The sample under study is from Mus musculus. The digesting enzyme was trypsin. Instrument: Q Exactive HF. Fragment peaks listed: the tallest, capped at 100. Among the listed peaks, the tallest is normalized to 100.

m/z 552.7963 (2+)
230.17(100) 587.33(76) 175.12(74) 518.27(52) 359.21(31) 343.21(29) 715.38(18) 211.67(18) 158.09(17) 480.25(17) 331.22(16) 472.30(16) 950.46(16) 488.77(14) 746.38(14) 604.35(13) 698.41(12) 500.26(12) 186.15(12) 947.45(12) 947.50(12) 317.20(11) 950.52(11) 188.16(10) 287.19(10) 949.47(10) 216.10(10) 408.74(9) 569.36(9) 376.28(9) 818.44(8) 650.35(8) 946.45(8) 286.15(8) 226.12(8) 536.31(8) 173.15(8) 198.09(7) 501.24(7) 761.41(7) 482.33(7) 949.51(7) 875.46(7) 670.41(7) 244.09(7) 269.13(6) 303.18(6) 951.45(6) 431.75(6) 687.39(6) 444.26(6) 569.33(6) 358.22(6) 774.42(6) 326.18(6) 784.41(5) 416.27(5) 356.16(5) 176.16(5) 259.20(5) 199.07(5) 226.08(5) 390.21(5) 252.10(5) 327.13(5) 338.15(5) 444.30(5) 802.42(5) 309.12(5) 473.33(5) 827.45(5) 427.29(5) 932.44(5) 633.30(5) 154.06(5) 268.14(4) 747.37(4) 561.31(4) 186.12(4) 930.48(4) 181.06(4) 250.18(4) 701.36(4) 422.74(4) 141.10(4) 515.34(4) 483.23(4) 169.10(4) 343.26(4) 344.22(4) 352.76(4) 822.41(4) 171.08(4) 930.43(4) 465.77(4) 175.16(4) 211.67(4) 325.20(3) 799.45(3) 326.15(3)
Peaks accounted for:
mz,ion
230.17,cleaved tag
587.33,b3
175.12,y1
518.27,y4
359.21,b1
715.38,b4
158.09,y1-17
331.22,a1
472.30,b2
746.38,y6
500.26,y4-18
286.15,y2-17
501.24,y4-17
303.18,y2
687.39,a4
774.42,a5
784.41,b5-18
390.21,y3
444.30,a2
802.42,b5
633.30,y5
930.48,b6
Peptide call: [TMT6plex]-ELDQSQR (99%)
Matched intensity: 47%; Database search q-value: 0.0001; From protein: Na(+)/H(+) exchange regulatory cofactor NHE-RF3 (Pdzk1, Q9JIL4); Protein positions: 104-110; Taxon: Mus musculus; Order not shown by the fragments: none